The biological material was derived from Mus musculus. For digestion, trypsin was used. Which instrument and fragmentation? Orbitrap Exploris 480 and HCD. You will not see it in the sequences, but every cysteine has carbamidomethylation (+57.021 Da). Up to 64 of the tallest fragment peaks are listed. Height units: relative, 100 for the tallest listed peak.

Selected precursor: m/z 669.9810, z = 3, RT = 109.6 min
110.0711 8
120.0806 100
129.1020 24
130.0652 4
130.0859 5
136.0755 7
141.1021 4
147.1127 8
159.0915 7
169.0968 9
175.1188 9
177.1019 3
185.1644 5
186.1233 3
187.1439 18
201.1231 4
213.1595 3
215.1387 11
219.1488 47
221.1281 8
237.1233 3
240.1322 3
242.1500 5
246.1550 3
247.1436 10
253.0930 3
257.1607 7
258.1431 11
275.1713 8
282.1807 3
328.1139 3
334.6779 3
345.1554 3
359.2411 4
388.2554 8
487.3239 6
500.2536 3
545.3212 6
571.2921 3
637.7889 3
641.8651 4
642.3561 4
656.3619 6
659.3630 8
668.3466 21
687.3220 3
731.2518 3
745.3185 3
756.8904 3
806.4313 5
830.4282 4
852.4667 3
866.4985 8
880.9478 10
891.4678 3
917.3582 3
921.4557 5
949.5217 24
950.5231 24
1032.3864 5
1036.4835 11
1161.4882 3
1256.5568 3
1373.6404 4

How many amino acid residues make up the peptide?
16 amino acid residues.

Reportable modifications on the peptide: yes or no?
No, nothing to report.

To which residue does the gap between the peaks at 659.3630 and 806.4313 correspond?
Gap: 147.0683 | Match: phenylalanine (F) | Residue mass: 147.0684

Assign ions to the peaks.
175.1188,y1
246.1550,y2
359.2411,y3
545.3212,y4
659.3630,y5
806.4313,y6
921.4557,y7
1036.4835,y8
745.3185,b6
120.0806,imm(F)
159.0915,imm(W)

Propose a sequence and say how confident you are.
1. SKNNWDQVDDFNWLAR: confident, 99%
Probable co-eluting peptide: TLLATVDETIPALPASTHR [z=3] - b2 215.1387, y4 500.2536, y5 571.2921, y6 668.3466, y8 852.4667, y9 949.5217